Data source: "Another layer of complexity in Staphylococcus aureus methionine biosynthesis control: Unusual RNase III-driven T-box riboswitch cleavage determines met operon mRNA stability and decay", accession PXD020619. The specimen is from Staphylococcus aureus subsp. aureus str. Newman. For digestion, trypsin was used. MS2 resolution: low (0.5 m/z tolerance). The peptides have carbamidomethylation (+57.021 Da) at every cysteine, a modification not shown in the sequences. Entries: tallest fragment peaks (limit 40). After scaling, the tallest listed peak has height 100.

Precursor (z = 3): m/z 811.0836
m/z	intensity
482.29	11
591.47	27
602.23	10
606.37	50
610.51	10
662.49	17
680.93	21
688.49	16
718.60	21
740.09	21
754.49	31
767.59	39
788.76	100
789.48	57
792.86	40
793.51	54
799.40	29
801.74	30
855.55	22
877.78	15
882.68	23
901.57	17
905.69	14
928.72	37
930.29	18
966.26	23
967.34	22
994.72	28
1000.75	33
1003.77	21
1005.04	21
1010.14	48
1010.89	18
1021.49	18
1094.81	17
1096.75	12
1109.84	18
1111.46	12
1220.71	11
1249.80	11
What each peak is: 610.51 (y5), 606.37 (y10++), 788.76 (y14++), 1010.14 (y18++), 754.49 (b7), 855.55 (b8 +T), 1220.71 (b12)
Best match: NQLGDLLTPPGNPQNFDLNEVK[+8.0142] (0.85) / something unlisted (0.15)
Modifications: a heavy SILAC label on K22 | Formula: C100[13C]6H167N27[15N]2O36 | Intensity explained: 26% | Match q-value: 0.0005 | Protein's organism: Staphylococcus aureus | Precursor neutral mass: 2430.229 Da | Residues whose order the peaks leave open: N1-G4, D5-L7, P9-N12, P13-D17, L18-K22